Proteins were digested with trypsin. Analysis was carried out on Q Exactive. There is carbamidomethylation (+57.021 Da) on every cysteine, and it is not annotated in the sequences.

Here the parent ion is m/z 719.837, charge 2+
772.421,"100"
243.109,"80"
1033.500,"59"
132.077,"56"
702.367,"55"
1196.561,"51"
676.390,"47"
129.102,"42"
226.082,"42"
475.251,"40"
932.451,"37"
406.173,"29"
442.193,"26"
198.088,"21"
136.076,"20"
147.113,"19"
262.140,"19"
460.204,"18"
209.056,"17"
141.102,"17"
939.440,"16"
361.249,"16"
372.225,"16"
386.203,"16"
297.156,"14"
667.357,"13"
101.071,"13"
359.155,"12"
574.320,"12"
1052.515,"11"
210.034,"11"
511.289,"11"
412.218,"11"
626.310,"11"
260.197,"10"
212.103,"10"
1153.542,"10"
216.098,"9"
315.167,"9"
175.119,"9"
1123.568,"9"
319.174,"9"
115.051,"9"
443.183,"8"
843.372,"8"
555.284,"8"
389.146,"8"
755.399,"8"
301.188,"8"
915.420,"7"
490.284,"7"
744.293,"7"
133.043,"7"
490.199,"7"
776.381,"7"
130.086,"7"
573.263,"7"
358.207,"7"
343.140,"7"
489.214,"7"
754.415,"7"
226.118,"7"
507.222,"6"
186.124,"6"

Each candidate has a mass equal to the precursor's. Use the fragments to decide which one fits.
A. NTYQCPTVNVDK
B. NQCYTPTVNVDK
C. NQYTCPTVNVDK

Option C: NQYTCPTVNVDK. b and y ions that find a matching peak: 8 for A, 7 for B and 11 for C.

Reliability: 0.99
What each peak is: {"immonium Q": 101.071, "y1-H2O": 129.102, "y1-NH3": 130.086, "immonium C(cam)": 133.043, "immonium Y": 136.076, "y1": 147.113, "b2-NH3": 226.082, "b2": 243.109, "y2": 262.140, "internal TVN-H2O": 297.156, "internal TVN": 315.167, "b3-NH3": 389.146, "b3": 406.173, "internal PTVN": 412.218, "y4": 475.251, "b4-H2O": 489.214, "b4-NH3": 490.199, "b4": 507.222, "internal PTVNV": 511.289, "y5": 574.320, "y7-H2O": 754.415, "y7-NH3": 755.399, "y7": 772.421, "y8-NH3": 915.420, "y8": 932.451, "y9": 1033.500, "y10": 1196.561}